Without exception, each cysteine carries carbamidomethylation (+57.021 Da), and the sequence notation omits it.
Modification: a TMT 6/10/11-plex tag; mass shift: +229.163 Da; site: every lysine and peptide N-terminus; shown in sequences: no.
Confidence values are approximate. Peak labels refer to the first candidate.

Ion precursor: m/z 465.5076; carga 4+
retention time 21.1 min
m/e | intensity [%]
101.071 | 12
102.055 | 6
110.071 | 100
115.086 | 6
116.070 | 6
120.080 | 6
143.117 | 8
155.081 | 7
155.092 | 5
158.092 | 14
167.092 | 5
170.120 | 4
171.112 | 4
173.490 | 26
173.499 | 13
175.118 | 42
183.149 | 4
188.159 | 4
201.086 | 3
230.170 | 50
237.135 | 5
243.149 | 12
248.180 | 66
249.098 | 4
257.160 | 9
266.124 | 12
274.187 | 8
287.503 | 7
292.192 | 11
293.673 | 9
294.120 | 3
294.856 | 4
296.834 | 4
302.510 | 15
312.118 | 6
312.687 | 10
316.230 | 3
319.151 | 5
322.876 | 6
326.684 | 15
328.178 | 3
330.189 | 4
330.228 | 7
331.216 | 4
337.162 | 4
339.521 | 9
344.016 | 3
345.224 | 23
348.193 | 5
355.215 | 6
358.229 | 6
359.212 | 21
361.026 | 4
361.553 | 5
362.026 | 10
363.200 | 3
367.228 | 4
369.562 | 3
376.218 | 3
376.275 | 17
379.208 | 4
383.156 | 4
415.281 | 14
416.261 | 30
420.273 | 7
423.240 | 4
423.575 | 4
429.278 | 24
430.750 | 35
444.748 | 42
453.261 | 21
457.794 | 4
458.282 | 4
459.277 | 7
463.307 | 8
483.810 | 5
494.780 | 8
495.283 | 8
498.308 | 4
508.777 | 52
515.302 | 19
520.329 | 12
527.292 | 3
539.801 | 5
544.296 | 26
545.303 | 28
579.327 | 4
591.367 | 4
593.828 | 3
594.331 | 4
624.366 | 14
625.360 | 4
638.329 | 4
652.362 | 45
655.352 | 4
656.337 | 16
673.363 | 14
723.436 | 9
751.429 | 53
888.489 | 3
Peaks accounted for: {"175.118": "y1 +R", "274.187": "y2 +V", "345.224": "y3 +A", "416.261": "y4 +A", "545.303": "y5 +E", "673.363": "y6 +Q", "359.212": "b1 +E", "458.282": "b2 +V", "515.302": "b3 +G", "652.362": "b4 +H", "326.684": "b4++", "751.429": "b5 +V", "376.218": "b5++", "888.489": "b6 +H", "444.748": "b6++", "296.834": "b6+++", "508.777": "b7++ +Q", "339.521": "b7+++", "544.296": "b8++ +A", "363.200": "b8+++", "593.828": "b9++ +V", "158.092": "y1-NH3", "257.160": "y2-NH3", "527.292": "y5-H2O", "655.352": "y6-H2O", "656.337": "y6-NH3", "328.178": "y6-H2O++", "331.216": "a1", "624.366": "a4", "723.436": "a5", "143.117": "int. AV-CO", "171.112": "int. AV", "201.086": "int. EA", "237.135": "int. HV", "266.124": "int. HQ", "337.162": "int. HQA", "101.071": "immonium Q", "102.055": "immonium E", "110.071": "immonium H", "230.170": "tag ion", "594.331": "b9++ isotope"}
Interpretation: EVGHVHQAVQEAAVR - high, 99%
Calculated mass: 1858.0012 Da; Precursor mass error: +0.0 ppm; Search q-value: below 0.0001

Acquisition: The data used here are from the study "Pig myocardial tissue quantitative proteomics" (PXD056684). The sample material stems from Sus scrofa domesticus. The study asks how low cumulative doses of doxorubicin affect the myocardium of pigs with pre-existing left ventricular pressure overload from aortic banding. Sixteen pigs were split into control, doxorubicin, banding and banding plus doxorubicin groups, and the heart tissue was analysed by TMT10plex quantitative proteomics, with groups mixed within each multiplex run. Proteins were digested with trypsin. For these measurements the instrument was Orbitrap Fusion and fragmentation was done by HCD.